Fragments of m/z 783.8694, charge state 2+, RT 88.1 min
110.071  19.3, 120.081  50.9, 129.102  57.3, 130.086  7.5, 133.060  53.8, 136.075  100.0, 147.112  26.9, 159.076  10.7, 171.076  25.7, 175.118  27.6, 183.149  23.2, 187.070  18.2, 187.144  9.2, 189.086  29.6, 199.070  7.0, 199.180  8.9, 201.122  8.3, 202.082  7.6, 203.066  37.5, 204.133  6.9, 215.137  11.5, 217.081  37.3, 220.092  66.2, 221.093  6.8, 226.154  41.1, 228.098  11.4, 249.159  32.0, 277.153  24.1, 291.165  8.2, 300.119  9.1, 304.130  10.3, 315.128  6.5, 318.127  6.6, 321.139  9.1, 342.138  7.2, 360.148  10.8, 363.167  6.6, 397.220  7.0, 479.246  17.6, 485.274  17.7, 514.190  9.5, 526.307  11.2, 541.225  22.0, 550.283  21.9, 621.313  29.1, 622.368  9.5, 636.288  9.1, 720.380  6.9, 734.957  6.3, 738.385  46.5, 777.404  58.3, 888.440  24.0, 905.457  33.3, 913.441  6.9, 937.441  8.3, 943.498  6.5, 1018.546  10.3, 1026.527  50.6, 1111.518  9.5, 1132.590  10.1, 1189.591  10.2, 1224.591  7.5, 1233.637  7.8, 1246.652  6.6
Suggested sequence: SETSPKPWIYGTSN, very likely
PTMs: none
Calculated monoisotopic mass: 1565.7362 Da
Mass error: -7.6 ppm
Share of listed intensity explained: 38%
Cleavages seen: 9 of 13
Source protein: Immunoglobulin kappa variable 4-53 (Igkv4-53, A0A0G2JFC6)
Protein positions: 63-76
Neutral mass: 1565.724 Da
Residues whose order the peaks leave open: S1-E2, S4-K6, P7-W8
Fragment matches: y1 (133.060), imm. Y (136.075), a2 (189.086), b2-18 (199.070), y2-18 (202.082), y2-17 (203.066), b2 (217.081), y2 (220.092), y2 13C (221.093), b3-18 (300.119), b3 (318.127), y3 (321.139), y4-18 (360.148), internal PWI (397.220), y5 (541.225), internal PKPWI (622.368), b8 (913.441), y8 (937.441), b9 (1026.527), b10 (1189.591)

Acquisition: This sample is of Mus musculus origin. The sample: material: whole brain lysate immunoprecipitate; treatment: anti-Gαo IP, GDP; dose: 100 µM nucleotide; extract: gel plug in-gel tryptic digest. Digested with trypsin. Mass spectrometer Q Exactive Plus, fragmentation HCD.